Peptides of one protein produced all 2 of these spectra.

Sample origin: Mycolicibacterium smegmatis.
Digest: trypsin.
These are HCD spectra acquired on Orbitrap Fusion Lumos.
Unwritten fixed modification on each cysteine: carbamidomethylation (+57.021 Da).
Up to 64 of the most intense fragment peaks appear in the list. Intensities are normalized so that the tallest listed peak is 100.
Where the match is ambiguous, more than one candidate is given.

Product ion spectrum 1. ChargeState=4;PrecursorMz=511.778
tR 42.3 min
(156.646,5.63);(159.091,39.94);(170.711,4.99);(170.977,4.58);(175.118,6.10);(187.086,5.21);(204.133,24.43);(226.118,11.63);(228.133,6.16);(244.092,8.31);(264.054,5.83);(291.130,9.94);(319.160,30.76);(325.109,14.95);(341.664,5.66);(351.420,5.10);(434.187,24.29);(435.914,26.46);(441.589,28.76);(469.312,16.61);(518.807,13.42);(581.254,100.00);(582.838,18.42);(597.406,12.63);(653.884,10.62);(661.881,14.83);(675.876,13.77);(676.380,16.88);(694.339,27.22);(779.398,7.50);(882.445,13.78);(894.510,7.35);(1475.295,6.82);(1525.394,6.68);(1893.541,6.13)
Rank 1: KINIKPQVDQWIFDDGK
Confidence: 0.99
Peak assignments:
(156.646,5.63) n/a;(159.091,39.94) immonium W;(170.711,4.99) n/a;(170.977,4.58) n/a;(175.118,6.10) n/a;(187.086,5.21) n/a;(204.133,24.43) y2;(226.118,11.63) internal-PQ;(228.133,6.16) internal-IN;(244.092,8.31) internal-DQ;(264.054,5.83) n/a;(291.130,9.94) y5 2+;(319.160,30.76) y3;(325.109,14.95) n/a;(341.664,5.66) n/a;(351.420,5.10) n/a;(434.187,24.29) y4;(435.914,26.46) n/a;(441.589,28.76) n/a;(469.312,16.61) b4;(518.807,13.42) b9 2+;(581.254,100.00) y5;(582.838,18.42) b10 2+;(597.406,12.63) b5;(653.884,10.62) n/a;(661.881,14.83) n/a;(675.876,13.77) b11 2+;(676.380,16.88) b11 2+ isotope;(694.339,27.22) y6;(779.398,7.50) n/a;(882.445,13.78) n/a;(894.510,7.35) n/a;(1475.295,6.82) n/a;(1525.394,6.68) n/a;(1893.541,6.13) n/a

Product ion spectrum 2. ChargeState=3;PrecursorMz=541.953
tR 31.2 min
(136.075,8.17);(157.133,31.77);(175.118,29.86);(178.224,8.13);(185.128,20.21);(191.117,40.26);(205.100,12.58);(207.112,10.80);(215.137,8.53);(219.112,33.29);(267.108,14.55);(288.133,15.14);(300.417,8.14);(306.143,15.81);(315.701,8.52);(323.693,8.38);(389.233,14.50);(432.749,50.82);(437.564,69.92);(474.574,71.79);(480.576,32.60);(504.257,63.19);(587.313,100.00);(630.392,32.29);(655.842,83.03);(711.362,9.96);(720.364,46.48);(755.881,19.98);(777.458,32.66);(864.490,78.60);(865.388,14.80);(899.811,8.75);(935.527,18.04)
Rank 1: LAEHEMPGLMALRR
Confidence: 0.99
Peak assignments:
(136.075,8.17) n/a;(157.133,31.77) a2;(175.118,29.86) y1;(178.224,8.13) n/a;(185.128,20.21) b2;(191.117,40.26) n/a;(205.100,12.58) n/a;(207.112,10.80) n/a;(215.137,8.53) n/a;(219.112,33.29) n/a;(267.108,14.55) n/a;(288.133,15.14) n/a;(300.417,8.14) n/a;(306.143,15.81) n/a;(315.701,8.52) n/a;(323.693,8.38) y5 2+;(389.233,14.50) n/a;(432.749,50.82) n/a;(437.564,69.92) y11 3+;(474.574,71.79) n/a;(480.576,32.60) y12 3+;(504.257,63.19) y13 3+;(587.313,100.00) y10 2+;(630.392,32.29) n/a;(655.842,83.03) y11 2+;(711.362,9.96) y12-H2O 2+;(720.364,46.48) y12 2+;(755.881,19.98) y13 2+;(777.458,32.66) n/a;(864.490,78.60) n/a;(865.388,14.80) b8;(899.811,8.75) n/a;(935.527,18.04) n/a
Another precursor seems to contribute: FASFIDKVR, charge 2, m/z 541.80; its peaks: 219.112 b2, 306.143 b3, 630.392 y5, 777.458 y6, 864.490 y7, 935.527 y8

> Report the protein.
Adenosylhomocysteinase (ahcY, A4ZHR8).

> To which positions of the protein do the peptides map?
LAEHEMPGLMALRR (31-44), KINIKPQVDQWIFDDGK (371-387).

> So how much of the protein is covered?
The peptides include 31 of the 485 residues of the protein (6%).